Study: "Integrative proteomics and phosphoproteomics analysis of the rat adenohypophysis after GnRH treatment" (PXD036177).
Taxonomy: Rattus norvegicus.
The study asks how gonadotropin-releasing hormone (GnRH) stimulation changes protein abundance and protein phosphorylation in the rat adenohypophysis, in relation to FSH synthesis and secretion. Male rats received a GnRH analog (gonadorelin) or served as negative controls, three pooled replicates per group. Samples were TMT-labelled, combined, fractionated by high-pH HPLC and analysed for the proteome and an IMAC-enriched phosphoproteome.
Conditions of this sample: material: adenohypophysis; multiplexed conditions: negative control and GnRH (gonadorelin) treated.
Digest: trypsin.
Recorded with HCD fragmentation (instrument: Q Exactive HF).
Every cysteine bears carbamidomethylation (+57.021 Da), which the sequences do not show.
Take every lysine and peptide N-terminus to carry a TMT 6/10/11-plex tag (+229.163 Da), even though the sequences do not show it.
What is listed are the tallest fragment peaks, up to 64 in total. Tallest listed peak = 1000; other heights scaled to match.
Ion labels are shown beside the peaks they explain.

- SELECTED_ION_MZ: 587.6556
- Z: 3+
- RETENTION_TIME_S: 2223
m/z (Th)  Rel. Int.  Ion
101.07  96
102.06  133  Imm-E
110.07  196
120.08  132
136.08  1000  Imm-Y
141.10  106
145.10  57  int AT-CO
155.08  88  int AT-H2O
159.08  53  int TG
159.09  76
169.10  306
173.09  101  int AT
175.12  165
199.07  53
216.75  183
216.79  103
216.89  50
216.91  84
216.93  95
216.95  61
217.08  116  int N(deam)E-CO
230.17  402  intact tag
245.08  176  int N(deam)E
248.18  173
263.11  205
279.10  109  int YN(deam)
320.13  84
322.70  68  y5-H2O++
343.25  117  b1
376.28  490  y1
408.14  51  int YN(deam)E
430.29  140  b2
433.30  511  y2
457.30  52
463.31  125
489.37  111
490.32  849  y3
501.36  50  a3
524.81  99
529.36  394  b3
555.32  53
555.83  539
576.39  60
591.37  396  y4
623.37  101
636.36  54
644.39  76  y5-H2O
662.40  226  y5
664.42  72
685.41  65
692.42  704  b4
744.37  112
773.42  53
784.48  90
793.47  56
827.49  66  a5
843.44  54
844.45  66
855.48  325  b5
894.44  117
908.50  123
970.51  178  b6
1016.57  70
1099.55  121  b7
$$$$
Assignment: ISVYYN(deam)EATGGK
Probability: 0.99
Modified residues: deamidation on N6; Calculated monoisotopic mass: 1759.9398 Da; Species: Rattus norvegicus; Residues whose order the peaks leave open: none